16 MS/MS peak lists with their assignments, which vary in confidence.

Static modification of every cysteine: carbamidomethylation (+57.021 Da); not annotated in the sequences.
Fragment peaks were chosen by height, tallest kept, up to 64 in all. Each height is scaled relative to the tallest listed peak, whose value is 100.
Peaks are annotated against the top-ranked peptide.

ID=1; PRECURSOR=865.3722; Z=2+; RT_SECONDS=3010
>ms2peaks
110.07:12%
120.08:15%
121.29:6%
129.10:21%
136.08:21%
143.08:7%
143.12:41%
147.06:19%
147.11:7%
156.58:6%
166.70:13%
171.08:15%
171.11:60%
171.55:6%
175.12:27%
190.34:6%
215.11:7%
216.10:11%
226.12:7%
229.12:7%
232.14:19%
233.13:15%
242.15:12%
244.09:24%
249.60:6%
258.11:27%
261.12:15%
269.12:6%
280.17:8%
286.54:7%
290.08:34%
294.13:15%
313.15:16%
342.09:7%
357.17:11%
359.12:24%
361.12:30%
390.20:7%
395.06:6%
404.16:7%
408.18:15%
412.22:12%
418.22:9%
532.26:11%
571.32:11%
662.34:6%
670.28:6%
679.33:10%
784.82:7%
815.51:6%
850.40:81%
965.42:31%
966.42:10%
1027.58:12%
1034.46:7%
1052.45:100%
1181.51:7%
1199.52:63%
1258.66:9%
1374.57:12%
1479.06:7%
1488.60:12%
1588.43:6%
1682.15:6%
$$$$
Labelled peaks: 175.12 -> y1 +R, 232.14 -> y2 +G, 418.22 -> y3 +W, 532.26 -> y4 +N, 679.33 -> y5 +F, 850.40 -> y7 +GN, 965.42 -> y8 +D, 1052.45 -> y9 +S, 1199.52 -> y10 +F, 143.08 -> b1 +(carb)-V, 215.11 -> y2-NH3, 1181.51 -> y10-H2O, 258.11 -> int AAD, 120.08 -> Imm-F
Candidate: (carb)-VAADMFSDGNFNWGR, 99%
Modified residues: carbamylation on the N-terminus; Formula: C75H104N22O24S; Calculated mass: 1728.7315 Da; Order taken from the database: A2-M5, G9-N10

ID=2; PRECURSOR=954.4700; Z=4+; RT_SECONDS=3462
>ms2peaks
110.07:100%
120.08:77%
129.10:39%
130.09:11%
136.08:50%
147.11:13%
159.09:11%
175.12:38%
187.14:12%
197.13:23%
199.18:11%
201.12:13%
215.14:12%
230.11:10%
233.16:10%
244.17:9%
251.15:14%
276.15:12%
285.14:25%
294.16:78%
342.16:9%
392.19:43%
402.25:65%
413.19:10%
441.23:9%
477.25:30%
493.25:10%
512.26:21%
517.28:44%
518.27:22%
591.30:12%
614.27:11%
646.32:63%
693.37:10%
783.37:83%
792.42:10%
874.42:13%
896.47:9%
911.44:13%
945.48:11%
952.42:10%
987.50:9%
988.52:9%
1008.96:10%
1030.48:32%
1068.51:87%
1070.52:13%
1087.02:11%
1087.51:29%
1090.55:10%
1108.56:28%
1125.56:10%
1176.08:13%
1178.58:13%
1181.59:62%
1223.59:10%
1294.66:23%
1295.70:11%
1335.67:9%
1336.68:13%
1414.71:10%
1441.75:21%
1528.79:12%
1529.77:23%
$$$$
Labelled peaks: 175.12 -> y1 +R, 402.25 -> y3 +LN, 517.28 -> y4 +D, 646.32 -> y5 +E, 783.37 -> y6 +H, 392.19 -> y6++, 896.47 -> y7 +L, 477.25 -> y8++ +G, 1068.51 -> y9 +D, 1181.59 -> y10 +L, 591.30 -> y10++, 1294.66 -> y11 +L, 1441.75 -> y12 +F, 1528.79 -> y13 +S, 1176.08 -> y20++, 294.16 -> b3 +VGH, 441.23 -> b4 +F, 512.26 -> b5 +A, 874.42 -> b8 +SQF, 987.50 -> b9 +L, 1335.67 -> b12 +GYQ, 1030.48 -> b18++, 1087.02 -> b19++ +L, 276.15 -> b3-H2O, 129.10 -> a2, 201.12 -> int LS, 251.15 -> int LH, 285.14 -> int HF, 342.16 -> int GHF, 110.07 -> Imm-H, 120.08 -> Imm-F, 136.08 -> Imm-Y, 1336.68 -> b12 isotope
Candidate: VGHFASQFLGYQQHDSQELLSFLLDGLHEDLNR with an M+1 precursor, 30%; or VGHFASQFLGYQQ(deam)HDSQELLSFLLDGLHEDLNR, 25%; or VGHFASQFLGYQ(deam)QHDSQELLSFLLDGLHEDLNR, 25%; or other, 20%

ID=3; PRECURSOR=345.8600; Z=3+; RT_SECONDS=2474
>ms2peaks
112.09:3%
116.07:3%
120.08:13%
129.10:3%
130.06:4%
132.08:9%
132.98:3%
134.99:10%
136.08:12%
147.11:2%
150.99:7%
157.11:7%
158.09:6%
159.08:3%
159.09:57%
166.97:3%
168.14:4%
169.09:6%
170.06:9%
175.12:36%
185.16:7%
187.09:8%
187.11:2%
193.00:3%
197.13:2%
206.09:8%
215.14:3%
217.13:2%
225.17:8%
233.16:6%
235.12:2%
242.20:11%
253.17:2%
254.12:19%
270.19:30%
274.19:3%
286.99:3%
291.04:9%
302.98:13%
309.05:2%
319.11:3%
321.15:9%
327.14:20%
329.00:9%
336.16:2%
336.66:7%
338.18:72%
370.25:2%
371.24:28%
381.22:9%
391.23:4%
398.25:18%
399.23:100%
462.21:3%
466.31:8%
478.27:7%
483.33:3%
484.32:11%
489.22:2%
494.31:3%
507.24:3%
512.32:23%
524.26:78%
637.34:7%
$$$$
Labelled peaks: 175.12 -> y1 +R, 338.18 -> y2 +Y, 524.26 -> y3 +W, 637.34 -> y4 +I, 270.19 -> b2 +RL, 399.23 -> b3 +Q(deam), 512.32 -> b4 +I, 157.11 -> y1-H2O, 158.09 -> y1-NH3, 321.15 -> y2-NH3, 507.24 -> y3-NH3, 254.12 -> y3-NH3++, 253.17 -> b2-NH3, 381.22 -> b3-H2O, 494.31 -> b4-H2O, 242.20 -> a2, 371.24 -> a3, 484.32 -> a4, 112.09 -> Imm-R-NH3, 136.08 -> Imm-Y, 159.09 -> Imm-W
Candidate: RLQ(deam)IWYR, 90%
Modified residues: deamidation on Q3; Formula: C49H74N14O11; Calculated mass: 1034.5661 Da; Order taken from the database: R1-L2

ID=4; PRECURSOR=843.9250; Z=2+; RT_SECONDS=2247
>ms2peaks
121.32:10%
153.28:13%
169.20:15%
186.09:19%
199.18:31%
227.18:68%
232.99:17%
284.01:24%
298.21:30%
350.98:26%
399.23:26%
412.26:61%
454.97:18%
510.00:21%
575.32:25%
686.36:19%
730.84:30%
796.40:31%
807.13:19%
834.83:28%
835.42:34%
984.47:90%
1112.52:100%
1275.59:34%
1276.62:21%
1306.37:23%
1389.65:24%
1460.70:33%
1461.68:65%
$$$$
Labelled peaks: 796.40 -> y7, 984.47 -> y9 +ST, 1112.52 -> y10 +Q, 1275.59 -> y11 +Y, 1389.65 -> y12 +N, 730.84 -> y13++ +A, 227.18 -> b2 +IL, 298.21 -> b3 +A, 412.26 -> b4 +N, 575.32 -> b5 +Y, 686.36 -> b6-NH3, 199.18 -> a2, 835.42 -> parent-NH3++, 186.09 -> int AN
Candidate: ILANYQSTSNTSM(ox)LK, 90%
Modified residues: oxidation on M13; Formula: C71H119N19O26S; Calculated mass: 1685.8294 Da; Order taken from the database: S7-T8, S9-K15

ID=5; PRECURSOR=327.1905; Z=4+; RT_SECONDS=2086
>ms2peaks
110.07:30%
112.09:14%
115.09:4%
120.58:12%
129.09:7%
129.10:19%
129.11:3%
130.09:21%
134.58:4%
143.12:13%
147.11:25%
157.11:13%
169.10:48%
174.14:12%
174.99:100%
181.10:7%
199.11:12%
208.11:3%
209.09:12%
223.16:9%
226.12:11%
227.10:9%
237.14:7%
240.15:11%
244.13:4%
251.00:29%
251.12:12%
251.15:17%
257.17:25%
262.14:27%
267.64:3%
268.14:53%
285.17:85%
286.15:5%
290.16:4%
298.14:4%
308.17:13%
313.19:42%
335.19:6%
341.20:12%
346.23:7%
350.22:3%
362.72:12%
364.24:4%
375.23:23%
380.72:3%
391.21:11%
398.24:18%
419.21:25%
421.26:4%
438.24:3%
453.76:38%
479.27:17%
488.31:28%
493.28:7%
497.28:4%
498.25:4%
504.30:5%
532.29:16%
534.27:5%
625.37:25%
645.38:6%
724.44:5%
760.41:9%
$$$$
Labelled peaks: 147.11 -> y1 +K, 262.14 -> y2 +D, 375.23 -> y3 +L, 488.31 -> y4 +L, 625.37 -> y5 +H, 313.19 -> y5++, 724.44 -> y6 +V, 362.72 -> y6++, 398.24 -> y7++ +A, 341.20 -> y9+++ +PE, 285.17 -> b2 +RQ, 129.10 -> y1-H2O, 130.09 -> y1-NH3, 244.13 -> y2-H2O, 453.76 -> y8-H2O++, 268.14 -> b2-NH3, 134.58 -> b2-NH3++, 129.11 -> a1, 257.17 -> a2, 199.11 -> int PE-CO, 209.09 -> int PE-H2O, 223.16 -> int HL-CO, 226.12 -> int QP, 227.10 -> int PE, 237.14 -> int VH, 251.15 -> int HL, 298.14 -> int PEA, 308.17 -> int AVH, 350.22 -> int VHL, 364.24 -> int HLL, 421.26 -> int AVHL, 479.27 -> int HLLD, 534.27 -> int PEAVH, 110.07 -> Imm-H, 112.09 -> Imm-R-NH3
Candidate: RQPEAVHLLDK, 99%
Modified residues: none; Formula: C57H96N18O17; Calculated mass: 1304.7201 Da; Order taken from the database: R1-Q2, P3-E4

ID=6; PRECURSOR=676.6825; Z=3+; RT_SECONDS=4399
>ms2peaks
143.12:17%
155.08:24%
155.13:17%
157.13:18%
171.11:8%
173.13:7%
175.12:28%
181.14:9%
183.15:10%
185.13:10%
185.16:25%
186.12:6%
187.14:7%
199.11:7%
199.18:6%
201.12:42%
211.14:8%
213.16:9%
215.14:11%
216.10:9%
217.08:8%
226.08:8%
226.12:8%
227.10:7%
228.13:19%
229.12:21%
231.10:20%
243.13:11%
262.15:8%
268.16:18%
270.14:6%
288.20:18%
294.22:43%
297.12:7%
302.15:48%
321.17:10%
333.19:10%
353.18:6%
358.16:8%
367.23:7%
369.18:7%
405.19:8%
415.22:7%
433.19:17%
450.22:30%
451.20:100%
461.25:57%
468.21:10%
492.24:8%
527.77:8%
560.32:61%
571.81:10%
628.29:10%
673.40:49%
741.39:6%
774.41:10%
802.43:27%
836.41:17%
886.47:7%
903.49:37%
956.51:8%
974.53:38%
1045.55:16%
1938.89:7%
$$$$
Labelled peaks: 175.12 -> y1 +R, 262.15 -> y2 +S, 333.19 -> y3 +A, 461.25 -> y4 +Q, 560.32 -> y5 +V, 673.40 -> y6 +L, 802.43 -> y7 +E, 903.49 -> y8 +T, 974.53 -> y9 +A, 1045.55 -> y10 +A, 229.12 -> b2 +LN(deam), 358.16 -> b3 +E, 628.29 -> b7, 886.47 -> y8-NH3, 956.51 -> y9-H2O, 201.12 -> a2, 415.22 -> int ATEL
Candidate: LN(deam)EAAAGLNQAATELVQASR, 98%
Modified residues: deamidation on N2; Formula: C84H142N26O32; Calculated mass: 2027.0283 Da; Order taken from the database: L1-N2, A4-G7, L8-Q10

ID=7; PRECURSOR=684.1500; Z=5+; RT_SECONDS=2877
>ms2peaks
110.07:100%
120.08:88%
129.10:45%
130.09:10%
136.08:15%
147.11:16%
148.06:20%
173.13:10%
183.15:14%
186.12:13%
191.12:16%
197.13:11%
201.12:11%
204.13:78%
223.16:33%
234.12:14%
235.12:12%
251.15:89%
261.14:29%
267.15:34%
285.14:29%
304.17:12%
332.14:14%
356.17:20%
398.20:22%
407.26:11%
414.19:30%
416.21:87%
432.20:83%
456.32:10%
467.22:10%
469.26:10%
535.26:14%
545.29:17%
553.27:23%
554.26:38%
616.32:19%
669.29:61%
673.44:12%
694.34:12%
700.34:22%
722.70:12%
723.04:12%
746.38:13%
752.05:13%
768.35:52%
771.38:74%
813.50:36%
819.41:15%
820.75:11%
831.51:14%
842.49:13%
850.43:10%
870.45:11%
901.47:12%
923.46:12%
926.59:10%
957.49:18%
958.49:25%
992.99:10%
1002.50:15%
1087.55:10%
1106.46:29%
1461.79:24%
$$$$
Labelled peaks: 147.11 -> y1 +K, 204.13 -> y2 +G, 416.21 -> y4 +PD, 553.27 -> y5 +H, 700.34 -> y6 +F, 771.38 -> y7 +A, 870.45 -> y8 +V, 957.49 -> y9 +S, 432.20 -> b3 +FFH, 545.29 -> b4 +L, 616.32 -> b5 +A, 820.75 -> b21+++, 129.10 -> y1-H2O, 130.09 -> y1-NH3, 186.12 -> y2-H2O, 398.20 -> y4-H2O, 535.26 -> y5-H2O, 414.19 -> b3-H2O, 267.15 -> a2, 223.16 -> int HL-CO, 235.12 -> int HP, 251.15 -> int HL, 285.14 -> int FH, 356.17 -> int AFH, 110.07 -> Imm-H, 120.08 -> Imm-F
Candidate: FFHLAFEEEFGRVKGHFGPINSVAFHPDGK, 90%
Modified residues: none; Formula: C162H226N42O41; Calculated mass: 3415.6891 Da; Order taken from the database: F1-H3, F6-N21, P27-D28

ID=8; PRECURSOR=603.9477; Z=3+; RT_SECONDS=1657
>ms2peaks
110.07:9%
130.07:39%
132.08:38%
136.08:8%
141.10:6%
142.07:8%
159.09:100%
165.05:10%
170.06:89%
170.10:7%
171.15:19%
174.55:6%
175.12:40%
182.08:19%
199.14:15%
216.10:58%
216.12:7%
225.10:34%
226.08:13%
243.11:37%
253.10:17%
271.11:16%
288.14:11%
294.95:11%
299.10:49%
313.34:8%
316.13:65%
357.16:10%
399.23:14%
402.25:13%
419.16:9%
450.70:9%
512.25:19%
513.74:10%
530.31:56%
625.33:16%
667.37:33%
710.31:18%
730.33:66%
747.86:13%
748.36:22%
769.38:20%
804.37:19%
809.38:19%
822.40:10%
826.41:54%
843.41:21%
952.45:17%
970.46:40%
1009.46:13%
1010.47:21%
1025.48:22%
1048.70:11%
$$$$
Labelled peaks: 175.12 -> y1 +R, 402.25 -> y3 +NL, 530.31 -> y4 +Q, 667.37 -> y5 +H, 1025.48 -> y8 +DDQ, 747.86 -> y12++, 316.13 -> b2 +WE, 288.14 -> a2, 357.16 -> int NQN, 110.07 -> Imm-H, 159.09 -> Imm-W, 748.36 -> y12++ isotope
Candidate: WENQNIDDQHQNLR, 90%
Modified residues: none; Formula: C75H112N26O27; Calculated mass: 1808.8190 Da; Order taken from the database: W1-E2, N3-I6, D7-Q9, N12-L13

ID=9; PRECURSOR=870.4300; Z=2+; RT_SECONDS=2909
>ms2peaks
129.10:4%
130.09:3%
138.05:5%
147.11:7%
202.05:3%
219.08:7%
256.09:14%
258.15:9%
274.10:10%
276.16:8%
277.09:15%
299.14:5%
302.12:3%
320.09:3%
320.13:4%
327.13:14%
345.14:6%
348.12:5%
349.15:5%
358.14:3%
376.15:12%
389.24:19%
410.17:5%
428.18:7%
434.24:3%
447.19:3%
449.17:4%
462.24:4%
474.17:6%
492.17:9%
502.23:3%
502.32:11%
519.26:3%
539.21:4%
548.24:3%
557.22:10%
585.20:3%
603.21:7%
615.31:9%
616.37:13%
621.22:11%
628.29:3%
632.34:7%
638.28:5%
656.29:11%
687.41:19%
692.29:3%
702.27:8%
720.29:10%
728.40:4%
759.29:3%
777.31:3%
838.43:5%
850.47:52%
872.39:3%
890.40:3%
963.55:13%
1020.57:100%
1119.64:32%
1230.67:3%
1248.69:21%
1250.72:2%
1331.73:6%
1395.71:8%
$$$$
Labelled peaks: 147.11 -> y1 +K, 276.16 -> y2 +E, 389.24 -> y3 +L, 502.32 -> y4 +I, 687.41 -> y6 +AN, 850.47 -> y7 +Y, 963.55 -> y8 +I, 1020.57 -> y9 +G, 1119.64 -> y10 +V, 1248.69 -> y11 +E, 1395.71 -> y12 +M(ox), 274.10 -> b3 +GDT, 345.14 -> b4 +A, 492.17 -> b5 +M(ox), 621.22 -> b6 +E, 720.29 -> b7 +V, 777.31 -> b8 +G, 129.10 -> y1-H2O, 130.09 -> y1-NH3, 258.15 -> y2-H2O, 1230.67 -> y11-H2O, 1331.73 -> y12-CH4SO, 256.09 -> b3-H2O, 327.13 -> b4-H2O, 428.18 -> b5-CH4SO, 474.17 -> b5-H2O, 557.22 -> b6-CH4SO, 603.21 -> b6-H2O, 656.29 -> b7-CH4SO, 702.27 -> b7-H2O, 759.29 -> b8-H2O, 872.39 -> b9-H2O, 692.29 -> a7, 838.43 -> parent-CH4SO++, 219.08 -> int AM(ox), 277.09 -> int M(ox)E, 302.12 -> int TAM(ox)-H2O, 320.13 -> int TAM(ox), 348.12 -> int AM(ox)E, 349.15 -> int YAN, 358.14 -> int M(ox)EV-H2O, 376.15 -> int M(ox)EV, 447.19 -> int AM(ox)EV, 449.17 -> int TAM(ox)E, 462.24 -> int IYAN
Candidate: GDTAM(ox)EVGIYANILEK, 99%
Modified residues: oxidation on M5; Formula: C75H122N18O27S; Calculated mass: 1738.8448 Da; Order taken from the database: G1-T3, A11-N12

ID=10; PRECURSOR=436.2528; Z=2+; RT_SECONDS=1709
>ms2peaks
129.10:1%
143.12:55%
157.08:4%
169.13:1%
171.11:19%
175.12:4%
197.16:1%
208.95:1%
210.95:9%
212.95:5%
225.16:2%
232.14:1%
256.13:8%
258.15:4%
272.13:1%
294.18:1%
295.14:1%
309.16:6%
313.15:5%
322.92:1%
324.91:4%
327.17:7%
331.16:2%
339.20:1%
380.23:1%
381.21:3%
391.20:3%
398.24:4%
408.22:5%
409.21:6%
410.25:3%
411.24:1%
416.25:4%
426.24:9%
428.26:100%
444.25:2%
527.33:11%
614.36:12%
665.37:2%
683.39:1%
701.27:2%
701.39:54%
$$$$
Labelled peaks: 175.12 -> y1 +R, 232.14 -> y2 +G, 428.26 -> y4 +PV, 527.33 -> y5 +V, 614.36 -> y6 +S, 701.39 -> y7 +S, 171.11 -> b2 +GI, 258.15 -> b3 +S, 444.25 -> b5 +SV, 410.25 -> y4-H2O, 411.24 -> y4-NH3, 683.39 -> y7-H2O, 327.17 -> b4-H2O, 426.24 -> b5-H2O, 143.12 -> a2, 416.25 -> a5
Candidate: GISSVPVGR, 99%
Modified residues: none; Formula: C37H66N12O12; Calculated mass: 870.4923 Da; Order taken from the database: G1-I2, P6-V7

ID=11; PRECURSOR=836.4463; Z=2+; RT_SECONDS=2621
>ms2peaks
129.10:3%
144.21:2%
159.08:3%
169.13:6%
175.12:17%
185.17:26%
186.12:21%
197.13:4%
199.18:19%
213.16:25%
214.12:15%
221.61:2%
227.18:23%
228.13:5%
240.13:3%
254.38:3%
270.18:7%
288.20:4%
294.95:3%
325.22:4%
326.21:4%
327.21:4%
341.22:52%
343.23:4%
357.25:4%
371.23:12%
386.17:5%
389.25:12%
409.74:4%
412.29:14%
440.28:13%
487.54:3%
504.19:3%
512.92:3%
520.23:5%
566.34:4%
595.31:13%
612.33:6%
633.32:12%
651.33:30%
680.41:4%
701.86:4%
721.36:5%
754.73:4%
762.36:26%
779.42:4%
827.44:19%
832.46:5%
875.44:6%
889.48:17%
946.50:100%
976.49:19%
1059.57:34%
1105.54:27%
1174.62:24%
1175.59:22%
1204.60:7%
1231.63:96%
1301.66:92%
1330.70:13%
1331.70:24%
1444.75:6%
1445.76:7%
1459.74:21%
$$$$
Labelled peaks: 175.12 -> y1 +R, 288.20 -> y2 +L, 389.25 -> y3 +T, 832.46 -> y7, 889.48 -> y8 +G, 946.50 -> y9 +G, 1059.57 -> y10 +I, 1174.62 -> y11 +D, 1231.63 -> y12 +G, 1330.70 -> y13 +V, 1444.75 -> y14 +N, 779.42 -> y15++ +L, 227.18 -> b2 +IL, 341.22 -> b3 +N, 440.28 -> b4 +V, 612.33 -> b6 +GD, 595.31 -> b6-NH3, 199.18 -> a2, 412.29 -> a4, 827.44 -> parent-NH3++, 186.12 -> int NV-CO, 214.12 -> int NV, 228.13 -> int LN, 327.21 -> int LNV, 386.17 -> int NVGD, 1331.70 -> y13 isotope, 1445.76 -> y14 isotope
Candidate: ILNVGDIGGNETVTLR with an M+1 precursor, 90%
Modified residues: none; Formula: C71H123N21O25; Calculated mass: 1669.8999 Da; Order taken from the database: N10-V13
Probably co-isolated: VLGTPVETIELTEDR, 2+, precursor 836.44. Ions: 213.16 -> b2, 270.18 -> b3, 371.23 -> b4, 520.23 -> y4, 633.32 -> y5, 762.36 -> y6, 976.49 -> y8, 1105.54 -> y9, 1204.60 -> y10, 1301.66 -> y11

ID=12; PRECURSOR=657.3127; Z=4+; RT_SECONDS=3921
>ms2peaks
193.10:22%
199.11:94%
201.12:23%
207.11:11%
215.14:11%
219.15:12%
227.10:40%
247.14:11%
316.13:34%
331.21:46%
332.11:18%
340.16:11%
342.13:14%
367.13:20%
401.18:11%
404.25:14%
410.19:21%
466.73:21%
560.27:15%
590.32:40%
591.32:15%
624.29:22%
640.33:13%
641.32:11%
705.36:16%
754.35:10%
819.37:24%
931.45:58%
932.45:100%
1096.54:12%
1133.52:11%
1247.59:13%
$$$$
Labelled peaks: 404.25 -> y3 +KEK, 590.32 -> y4 +W, 705.36 -> y5 +D, 931.45 -> y7 +PE, 754.35 -> y12++, 340.16 -> b3 +TTH, 819.37 -> b7, 410.19 -> b7++, 932.45 -> b8 +L, 466.73 -> b8++, 1247.59 -> b10 +WE, 624.29 -> b10++, 401.18 -> b7-H2O++, 199.11 -> int PE-CO, 219.15 -> int VF-CO, 227.10 -> int PE, 247.14 -> int VF, 316.13 -> int WE, 342.13 -> int PED, 367.13 -> int HND
Candidate: TTHLHNDLWEVFSNPEDWKEK with an M+1 precursor, 90%
Modified residues: none; Formula: C119H169N31O37; Calculated mass: 2624.2296 Da; Order taken from the database: T1-H3, L4-D7, V11-N14, P15-E16, K19-K21

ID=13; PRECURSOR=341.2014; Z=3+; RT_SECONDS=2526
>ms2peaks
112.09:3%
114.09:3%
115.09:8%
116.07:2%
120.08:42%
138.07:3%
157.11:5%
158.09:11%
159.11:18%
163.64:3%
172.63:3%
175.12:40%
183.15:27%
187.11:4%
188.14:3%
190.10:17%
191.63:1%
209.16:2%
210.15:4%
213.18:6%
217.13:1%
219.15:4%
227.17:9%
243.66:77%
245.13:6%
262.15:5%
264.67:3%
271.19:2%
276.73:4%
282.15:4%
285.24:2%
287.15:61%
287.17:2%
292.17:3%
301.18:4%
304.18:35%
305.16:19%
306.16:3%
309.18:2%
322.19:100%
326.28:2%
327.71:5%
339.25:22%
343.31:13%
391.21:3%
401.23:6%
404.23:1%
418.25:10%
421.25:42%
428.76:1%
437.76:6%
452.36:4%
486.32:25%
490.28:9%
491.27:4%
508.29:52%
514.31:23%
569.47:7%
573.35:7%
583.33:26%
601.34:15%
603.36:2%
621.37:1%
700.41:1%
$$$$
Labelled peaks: 175.12 -> y1 +R, 322.19 -> y2 +F, 421.25 -> y3 +V, 508.29 -> y4 +S, 621.37 -> y5 +I, 437.76 -> y7++ +RP, 304.18 -> b2 +FR, 401.23 -> b3 +P, 514.31 -> b4 +I, 601.34 -> b5 +S, 301.18 -> b5++, 700.41 -> b6 +V, 157.11 -> y1-H2O, 158.09 -> y1-NH3, 404.23 -> y3-NH3, 490.28 -> y4-H2O, 603.36 -> y5-H2O, 428.76 -> y7-H2O++, 287.15 -> b2-NH3, 583.33 -> b5-H2O, 292.17 -> b5-H2O++, 486.32 -> a4, 573.35 -> a5, 159.11 -> int SV-CO, 187.11 -> int SV, 112.09 -> Imm-R-NH3, 120.08 -> Imm-F
Candidate: FRPISVFR, 99%
Modified residues: none; Formula: C49H76N14O10; Calculated mass: 1020.5869 Da; Order taken from the database: none

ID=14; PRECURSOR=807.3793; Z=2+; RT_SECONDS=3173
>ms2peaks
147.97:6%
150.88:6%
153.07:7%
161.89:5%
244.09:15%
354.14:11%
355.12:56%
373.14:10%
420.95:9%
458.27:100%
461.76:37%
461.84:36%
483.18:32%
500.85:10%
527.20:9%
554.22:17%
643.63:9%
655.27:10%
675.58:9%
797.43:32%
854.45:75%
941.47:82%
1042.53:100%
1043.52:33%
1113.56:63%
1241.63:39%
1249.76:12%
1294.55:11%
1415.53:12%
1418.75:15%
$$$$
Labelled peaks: 458.27 -> y4, 797.43 -> y7 +PNQ, 854.45 -> y8 +G, 941.47 -> y9 +S, 1042.53 -> y10 +T, 1113.56 -> y11 +A, 1241.63 -> y12 +Q, 244.09 -> b2 +EN, 373.14 -> b3 +Q(deam), 355.12 -> b3-H2O, 483.18 -> b4-H2O, 554.22 -> b5-H2O, 655.27 -> b6-H2O
Candidate: ENQ(deam)QATSGPNQPSVR, 85%; or EN(deam)QQATSGPNQPSVR, 15%
Too few site-determining ions to place the modification firmly.
Modified residues: deamidation on Q3; Formula: C64H104N22O27; Calculated mass: 1612.7441 Da; Order taken from the database: E1-N2, P9-Q11, P12-R15

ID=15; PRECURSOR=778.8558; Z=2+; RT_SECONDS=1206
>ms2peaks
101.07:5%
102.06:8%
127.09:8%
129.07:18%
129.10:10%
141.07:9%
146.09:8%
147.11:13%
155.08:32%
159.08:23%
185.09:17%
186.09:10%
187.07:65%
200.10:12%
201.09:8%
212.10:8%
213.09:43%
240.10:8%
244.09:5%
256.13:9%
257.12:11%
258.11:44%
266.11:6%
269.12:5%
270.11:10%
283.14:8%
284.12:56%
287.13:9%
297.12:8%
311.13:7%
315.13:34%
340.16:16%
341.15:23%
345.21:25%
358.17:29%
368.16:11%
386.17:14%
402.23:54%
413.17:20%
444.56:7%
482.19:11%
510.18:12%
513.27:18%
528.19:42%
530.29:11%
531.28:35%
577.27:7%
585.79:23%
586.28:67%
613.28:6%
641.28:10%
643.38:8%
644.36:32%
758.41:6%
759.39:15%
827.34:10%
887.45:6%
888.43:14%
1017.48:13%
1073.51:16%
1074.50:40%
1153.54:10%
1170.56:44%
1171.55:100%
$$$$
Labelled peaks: 147.11 -> y1 +K, 345.21 -> y3 +PT, 402.23 -> y4 +G, 531.28 -> y5 +Q(deam), 644.36 -> y6 +I, 759.39 -> y7 +D, 888.43 -> y8 +E, 1017.48 -> y9 +E, 1074.50 -> y10 +G, 1171.55 -> y11 +P, 586.28 -> y11++, 187.07 -> b2 +GE, 258.11 -> b3 +A, 315.13 -> b4 +G, 386.17 -> b5 +A, 129.10 -> y1-H2O, 513.27 -> y5-H2O, 1153.54 -> y11-H2O, 577.27 -> y11-H2O++, 613.28 -> y12-NH3++, 240.10 -> b3-H2O, 297.12 -> b4-H2O, 368.16 -> b5-H2O, 159.08 -> a2, 287.13 -> a4, 358.17 -> a5, 101.07 -> int AG-CO, 127.09 -> int PG-CO, 129.07 -> int AG, 155.08 -> int PG, 200.10 -> int AGA, 201.09 -> int EA, 256.13 -> int GPT, 266.11 -> int PGE-H2O, 283.14 -> int GAPG, 284.12 -> int PGE, 413.17 -> int PGEE, 528.19 -> int PGEED, 641.28 -> int PGEEDI, 102.06 -> Imm-E
Candidate: GEAGAPGEEDIQ(deam)GPTK, 99%
Modified residues: deamidation on Q12; Formula: C64H101N17O28; Calculated mass: 1555.7002 Da; Order taken from the database: G1-E2, P14-T15

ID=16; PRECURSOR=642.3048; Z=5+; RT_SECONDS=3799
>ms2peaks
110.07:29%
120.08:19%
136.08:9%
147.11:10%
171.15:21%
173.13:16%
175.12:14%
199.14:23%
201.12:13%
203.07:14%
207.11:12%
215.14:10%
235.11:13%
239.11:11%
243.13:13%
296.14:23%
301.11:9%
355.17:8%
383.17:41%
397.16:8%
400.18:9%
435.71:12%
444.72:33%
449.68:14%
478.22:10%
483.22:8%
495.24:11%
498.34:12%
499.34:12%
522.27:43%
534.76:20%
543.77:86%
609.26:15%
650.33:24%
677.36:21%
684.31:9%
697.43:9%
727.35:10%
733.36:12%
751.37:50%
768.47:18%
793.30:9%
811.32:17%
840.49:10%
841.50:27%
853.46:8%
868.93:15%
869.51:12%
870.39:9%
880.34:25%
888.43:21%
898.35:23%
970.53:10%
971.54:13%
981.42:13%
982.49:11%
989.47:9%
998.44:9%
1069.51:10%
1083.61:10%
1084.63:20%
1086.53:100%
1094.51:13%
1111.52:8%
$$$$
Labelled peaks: 175.12 -> y1 +R, 522.27 -> y4 +PSY, 650.33 -> y5 +Q, 751.37 -> y6 +T, 888.43 -> y7 +H, 444.72 -> y7++, 989.47 -> y8 +T, 495.24 -> y8++, 1086.53 -> y9 +P, 543.77 -> y9++, 296.14 -> b3 +GTH, 383.17 -> b4 +S, 609.26 -> b6 +PE, 811.32 -> b8 +SD, 898.35 -> b9 +S, 449.68 -> b9++, 733.36 -> y6-H2O, 435.71 -> y7-H2O++, 1069.51 -> y9-NH3, 534.76 -> y9-H2O++, 793.30 -> b8-H2O, 397.16 -> b8-H2O++, 880.34 -> b9-H2O, 355.17 -> a4, 173.13 -> int SI-CO, 201.12 -> int SI, 203.07 -> int SD, 239.11 -> int TH, 400.18 -> int N(deam)GNL, 110.07 -> Imm-H, 120.08 -> Imm-F, 136.08 -> Imm-Y
Candidate: GTHSPESDSIQWFHN(deam)GNLIPTHTQPSYR, 60%; or GTHSPESDSIQWFHNGN(deam)LIPTHTQPSYR, 10%; or GTHSPESDSIQ(deam)WFHNGNLIPTHTQPSYR, 5%; or GTHSPESDSIQWFHNGNLIPTHTQPSYR with an M+1 precursor, 5%

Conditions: The specimen is from Homo sapiens. Cleavage enzyme: trypsin. The technique used to fragment the peptides was HCD.